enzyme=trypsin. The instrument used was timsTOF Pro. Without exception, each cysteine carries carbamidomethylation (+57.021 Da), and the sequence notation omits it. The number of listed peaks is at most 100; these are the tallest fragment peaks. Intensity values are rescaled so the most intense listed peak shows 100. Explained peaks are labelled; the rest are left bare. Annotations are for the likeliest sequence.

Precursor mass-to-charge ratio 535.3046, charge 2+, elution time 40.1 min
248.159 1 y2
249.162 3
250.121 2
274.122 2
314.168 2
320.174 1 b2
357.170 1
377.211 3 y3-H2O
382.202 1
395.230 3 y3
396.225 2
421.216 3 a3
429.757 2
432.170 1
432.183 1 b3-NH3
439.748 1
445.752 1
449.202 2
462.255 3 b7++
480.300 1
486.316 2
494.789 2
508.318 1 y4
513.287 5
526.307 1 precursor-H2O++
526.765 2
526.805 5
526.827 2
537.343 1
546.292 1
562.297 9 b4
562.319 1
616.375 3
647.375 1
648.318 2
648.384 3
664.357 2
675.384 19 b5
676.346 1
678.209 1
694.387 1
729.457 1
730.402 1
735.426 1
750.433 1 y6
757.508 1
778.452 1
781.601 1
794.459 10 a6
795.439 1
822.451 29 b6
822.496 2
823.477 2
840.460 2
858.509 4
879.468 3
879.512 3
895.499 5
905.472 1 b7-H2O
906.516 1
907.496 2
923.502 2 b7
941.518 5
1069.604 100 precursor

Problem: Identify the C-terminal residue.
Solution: Lysine (K)

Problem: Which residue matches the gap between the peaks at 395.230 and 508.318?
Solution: Spacing 113.088 -> leucine or isoleucine (L/I), residue mass 113.084.

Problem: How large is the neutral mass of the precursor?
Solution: Using (m/z − 1.00728) × 2, the mass is 1068.595 Da.

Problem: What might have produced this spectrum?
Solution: YRELLFTK, confident, 98%

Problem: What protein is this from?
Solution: Glutamine synthetase type III (BKM63_12630, A0A1J7BRR6), residues 722 to 729; it is shared, with other genes numbering 1.

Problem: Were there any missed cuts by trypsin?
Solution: The peptide has 1, after R2.

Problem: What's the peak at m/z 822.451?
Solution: It is b6 at m/z 822.451: the first 6 residues (YRELLF), charge 1+.